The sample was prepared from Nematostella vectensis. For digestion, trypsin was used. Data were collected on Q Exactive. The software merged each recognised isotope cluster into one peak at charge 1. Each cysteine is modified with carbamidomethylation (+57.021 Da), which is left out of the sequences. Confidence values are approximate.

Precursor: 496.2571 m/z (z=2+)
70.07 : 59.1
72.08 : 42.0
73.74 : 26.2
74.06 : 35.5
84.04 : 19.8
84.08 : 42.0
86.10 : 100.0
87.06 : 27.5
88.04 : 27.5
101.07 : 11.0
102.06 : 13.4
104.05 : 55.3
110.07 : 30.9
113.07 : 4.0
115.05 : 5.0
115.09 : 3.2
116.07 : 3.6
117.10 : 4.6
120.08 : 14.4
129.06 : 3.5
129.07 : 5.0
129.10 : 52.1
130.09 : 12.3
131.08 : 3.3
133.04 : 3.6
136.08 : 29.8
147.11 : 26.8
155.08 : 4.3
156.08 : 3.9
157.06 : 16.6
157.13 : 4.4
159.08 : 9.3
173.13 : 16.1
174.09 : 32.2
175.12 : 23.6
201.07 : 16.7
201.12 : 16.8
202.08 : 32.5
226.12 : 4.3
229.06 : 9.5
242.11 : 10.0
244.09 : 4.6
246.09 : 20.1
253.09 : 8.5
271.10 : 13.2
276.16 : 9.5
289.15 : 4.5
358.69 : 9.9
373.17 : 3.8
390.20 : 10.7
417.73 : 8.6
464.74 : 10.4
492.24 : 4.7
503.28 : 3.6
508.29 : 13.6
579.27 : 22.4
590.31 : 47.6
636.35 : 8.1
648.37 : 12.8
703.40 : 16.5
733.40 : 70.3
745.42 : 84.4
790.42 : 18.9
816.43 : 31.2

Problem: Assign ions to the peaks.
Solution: y1 147.11 | y3 390.20 | y4 503.28 | y5 590.31 | y6 703.40 | y7 790.42 | b2 202.08 | y1-H2O 129.10 | y1-NH3 130.09 | y3-NH3 373.17 | b3-H2O 271.10 | a1 87.06 | a2 174.09 | immonium E-H2O 84.04 | immonium K-NH3 84.08 | immonium L/I 86.10 | immonium E 102.06

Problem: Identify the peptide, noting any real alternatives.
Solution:
- NSSISLNEK	high, 99%

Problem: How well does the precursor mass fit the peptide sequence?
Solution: Theoretical m/z = 496.2564, thus error = +1.5 ppm.

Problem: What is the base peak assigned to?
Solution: m/z 86.10 is due to immonium L/I, that is, the immonium ion of leucine or isoleucine.

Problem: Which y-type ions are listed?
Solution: y1, y3, y4, y5, y6 and y7.